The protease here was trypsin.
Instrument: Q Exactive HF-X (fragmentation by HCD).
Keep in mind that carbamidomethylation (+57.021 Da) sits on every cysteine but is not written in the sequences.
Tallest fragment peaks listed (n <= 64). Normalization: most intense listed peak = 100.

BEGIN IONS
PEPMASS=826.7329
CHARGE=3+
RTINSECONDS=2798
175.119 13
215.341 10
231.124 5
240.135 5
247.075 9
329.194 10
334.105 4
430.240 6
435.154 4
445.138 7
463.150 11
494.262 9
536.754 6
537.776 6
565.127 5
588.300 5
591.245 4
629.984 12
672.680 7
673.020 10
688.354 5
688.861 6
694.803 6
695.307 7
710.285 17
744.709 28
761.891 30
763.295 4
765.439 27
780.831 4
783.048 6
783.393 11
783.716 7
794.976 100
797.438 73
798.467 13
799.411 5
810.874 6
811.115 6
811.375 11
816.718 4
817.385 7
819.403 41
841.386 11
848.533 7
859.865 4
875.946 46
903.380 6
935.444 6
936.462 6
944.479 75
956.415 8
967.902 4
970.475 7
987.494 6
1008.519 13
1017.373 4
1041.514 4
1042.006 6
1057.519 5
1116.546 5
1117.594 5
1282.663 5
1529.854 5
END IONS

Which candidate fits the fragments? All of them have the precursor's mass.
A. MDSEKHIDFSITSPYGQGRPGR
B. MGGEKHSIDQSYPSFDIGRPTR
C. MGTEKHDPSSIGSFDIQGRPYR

The peptide is MDSEKHIDFSITSPYGQGRPGR (A).

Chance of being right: 0.99
Peak labels:
y1 175.119
y3 329.194
y9^2 494.262
y10^2 537.776
y11^2 588.300
y13^2 688.354
y14^2 761.891
y15^2 819.403
y16^2 875.946
y17^2 944.479
y18^2 1008.519
y20^3 744.709
y21^3 783.048
b2 247.075
b3 334.105
b4 463.150
b5 591.245
b7 841.386
b8 956.415
y10-NH3 1057.519
b4-H2O 445.138
a4 435.154
y13^2 isotope 688.861